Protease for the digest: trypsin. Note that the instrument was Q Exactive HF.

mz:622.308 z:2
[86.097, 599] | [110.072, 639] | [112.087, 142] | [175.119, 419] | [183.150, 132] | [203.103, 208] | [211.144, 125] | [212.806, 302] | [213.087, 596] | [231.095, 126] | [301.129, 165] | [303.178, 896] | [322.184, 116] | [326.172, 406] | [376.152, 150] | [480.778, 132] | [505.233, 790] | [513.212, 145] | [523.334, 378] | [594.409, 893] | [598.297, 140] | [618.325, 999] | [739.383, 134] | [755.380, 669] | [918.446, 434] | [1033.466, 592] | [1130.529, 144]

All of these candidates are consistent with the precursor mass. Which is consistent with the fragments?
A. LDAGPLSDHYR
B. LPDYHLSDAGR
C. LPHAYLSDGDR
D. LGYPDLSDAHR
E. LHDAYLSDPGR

The answer is B. The matched b and y ions number 2 for A, 11 for B, 4 for C, 2 for D and 2 for E.

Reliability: 99%
Peak annotations:
  86.097 immonium L/I
  110.072 immonium H
  112.087 immonium R-NH3
  175.119 y_1
  183.150 a_2
  211.144 b_2
  213.087 int PD
  301.129 int YH
  303.178 y_3
  326.172 b_3
  376.152 int PDY
  505.233 y_5
  513.212 int PDYH
  618.325 y_6
  739.383 b_6
  755.380 y_7
  918.446 y_8
  1033.466 y_9
  1130.529 y_10